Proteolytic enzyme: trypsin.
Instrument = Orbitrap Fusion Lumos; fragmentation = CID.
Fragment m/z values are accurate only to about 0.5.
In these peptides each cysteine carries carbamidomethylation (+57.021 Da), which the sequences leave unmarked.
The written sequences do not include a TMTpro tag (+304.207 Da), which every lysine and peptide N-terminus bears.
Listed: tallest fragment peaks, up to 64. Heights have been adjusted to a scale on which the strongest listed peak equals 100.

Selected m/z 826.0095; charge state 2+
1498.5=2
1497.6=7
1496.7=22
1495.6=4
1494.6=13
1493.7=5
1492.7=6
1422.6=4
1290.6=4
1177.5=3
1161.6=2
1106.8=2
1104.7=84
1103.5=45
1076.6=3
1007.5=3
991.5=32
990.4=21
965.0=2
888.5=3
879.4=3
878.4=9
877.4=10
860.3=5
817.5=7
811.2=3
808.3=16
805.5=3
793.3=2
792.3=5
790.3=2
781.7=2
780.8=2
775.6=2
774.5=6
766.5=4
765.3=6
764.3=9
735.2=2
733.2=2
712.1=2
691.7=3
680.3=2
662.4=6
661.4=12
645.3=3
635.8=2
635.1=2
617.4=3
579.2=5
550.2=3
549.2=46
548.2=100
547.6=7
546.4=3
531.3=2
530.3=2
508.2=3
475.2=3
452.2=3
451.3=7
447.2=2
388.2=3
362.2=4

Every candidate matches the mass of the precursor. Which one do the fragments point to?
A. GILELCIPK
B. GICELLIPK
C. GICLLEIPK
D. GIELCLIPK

Select B (GICELLIPK). Matched ions (b and y): 8 for A, 13 for B, 11 for C and 11 for D.

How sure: 99%
Assigned peaks: y1 at 451.3, y2 at 548.2, y3 at 661.4, y4 at 774.5, y8 2+ at 645.3, b1 at 362.2, b2 at 475.2, b4 at 764.3, b5 at 877.4, b6 at 990.4, b7 at 1103.5, y2-H2O at 530.3, b3-H2O at 617.4, a2 at 447.2, y1 isotope at 452.2, y2 isotope at 549.2, y3 isotope at 662.4, y4 isotope at 775.6